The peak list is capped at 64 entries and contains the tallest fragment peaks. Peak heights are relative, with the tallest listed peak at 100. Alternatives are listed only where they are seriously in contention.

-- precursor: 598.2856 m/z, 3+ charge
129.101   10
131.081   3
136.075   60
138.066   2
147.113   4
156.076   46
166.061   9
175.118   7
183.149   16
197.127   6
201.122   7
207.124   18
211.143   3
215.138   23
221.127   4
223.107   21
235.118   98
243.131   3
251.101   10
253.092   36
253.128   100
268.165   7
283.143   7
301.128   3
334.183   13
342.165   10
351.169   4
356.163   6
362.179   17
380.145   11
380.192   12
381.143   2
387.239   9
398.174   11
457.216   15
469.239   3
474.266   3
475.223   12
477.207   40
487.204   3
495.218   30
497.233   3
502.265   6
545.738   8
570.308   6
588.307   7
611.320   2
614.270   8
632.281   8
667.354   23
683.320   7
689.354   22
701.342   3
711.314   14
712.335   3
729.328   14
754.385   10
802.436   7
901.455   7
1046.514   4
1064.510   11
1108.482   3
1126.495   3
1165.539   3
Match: ELHDPHYFSPIGFPH (99%)
Elemental formula: C86H113N21O22 | Monoisotopic mass: 1791.8369 Da | Precursor mass error: -1.1 ppm | Backbone bonds with an ion: 11 of 14 | Precursor neutral mass: 1791.835 Da | Residues the ladder does not order: E1-L2, P5-H6, G12-F13
Fragment matches: [(253.128, "y2"), (235.118, "y2-H2O"), (136.075, "immonium Y"), (156.076, "y1"), (477.207, "b4-H2O"), (253.092, "int(HD)"), (495.218, "b4"), (215.138, "a2"), (667.354, "y6"), (362.179, "b3-H2O"), (183.149, "int(PI-CO)"), (457.216, "y4"), (729.328, "b6"), (711.314, "b6-H2O"), (334.183, "y6(2+)"), (380.192, "b3"), (1064.510, "y9"), (754.385, "y7"), (632.281, "int(PHYFS)"), (268.165, "int(PIG)"), (901.455, "y8"), (356.163, "b6-H2O(2+)"), (570.308, "y5"), (1046.514, "y9-H2O"), (1126.495, "b9"), (487.204, "int(HDPH)"), (301.128, "int(HY)"), (211.143, "int(PI)"), (1108.482, "b9-H2O"), (243.131, "b2"), (138.066, "y1-H2O")]

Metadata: Peptides were produced with trypsin as the protease. Instrument: Q Exactive Plus.